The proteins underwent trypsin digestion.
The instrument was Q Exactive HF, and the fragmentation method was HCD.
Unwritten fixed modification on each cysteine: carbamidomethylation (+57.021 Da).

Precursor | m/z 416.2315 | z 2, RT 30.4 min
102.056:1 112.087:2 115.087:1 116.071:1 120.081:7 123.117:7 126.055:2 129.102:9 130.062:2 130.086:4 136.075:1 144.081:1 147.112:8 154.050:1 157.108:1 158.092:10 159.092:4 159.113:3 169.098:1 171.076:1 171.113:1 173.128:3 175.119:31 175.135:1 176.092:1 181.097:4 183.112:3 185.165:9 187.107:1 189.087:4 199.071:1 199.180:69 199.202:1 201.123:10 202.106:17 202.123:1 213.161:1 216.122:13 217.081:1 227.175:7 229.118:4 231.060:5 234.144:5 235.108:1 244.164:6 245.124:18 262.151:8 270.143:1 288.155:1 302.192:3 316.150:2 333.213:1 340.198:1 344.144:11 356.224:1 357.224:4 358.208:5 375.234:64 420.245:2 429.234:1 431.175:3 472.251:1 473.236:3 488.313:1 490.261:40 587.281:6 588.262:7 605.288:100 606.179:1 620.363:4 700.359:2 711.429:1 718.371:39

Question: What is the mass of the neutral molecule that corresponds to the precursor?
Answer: The value is 830.448 Da, the product of (m/z − 1.00728) and 2.

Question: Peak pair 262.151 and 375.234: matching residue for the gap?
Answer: The spacing of 113.083 matches leucine or isoleucine (L/I), whose residue mass is 113.084.

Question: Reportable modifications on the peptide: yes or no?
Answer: No, there is none to report.

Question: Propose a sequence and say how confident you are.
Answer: LLDDLSR
Confidence: 0.99
Alternatives: none close

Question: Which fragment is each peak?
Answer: 112.087 imm(R-17); 157.108 y1-18; 158.092 y1-17; 173.128 int(LS-28); 175.119 y1; 183.112 int(LS-18); 199.180 a2; 201.123 int(LS); 227.175 b2; 229.118 int(LD); 231.060 int(DD); 245.124 y2-17; 262.151 y2; 316.150 int(DLS); 344.144 int(LDD); 357.224 y3-18; 358.208 y3-17; 375.234 y3; 431.175 int(DDLS); 472.251 y4-18; 473.236 y4-17; 490.261 y4; 587.281 y5-18; 588.262 y5-17; 605.288 y5; 700.359 y6-18; 718.371 y6

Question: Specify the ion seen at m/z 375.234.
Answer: mz=375.234; ion=y3; description=the last 3 residues (LSR), charge 1+

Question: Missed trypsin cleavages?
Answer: Zero.

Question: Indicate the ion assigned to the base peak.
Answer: m/z 605.288 corresponds to y5, i.e. the last 5 residues (DDLSR), charge 1+.

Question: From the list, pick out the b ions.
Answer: b2.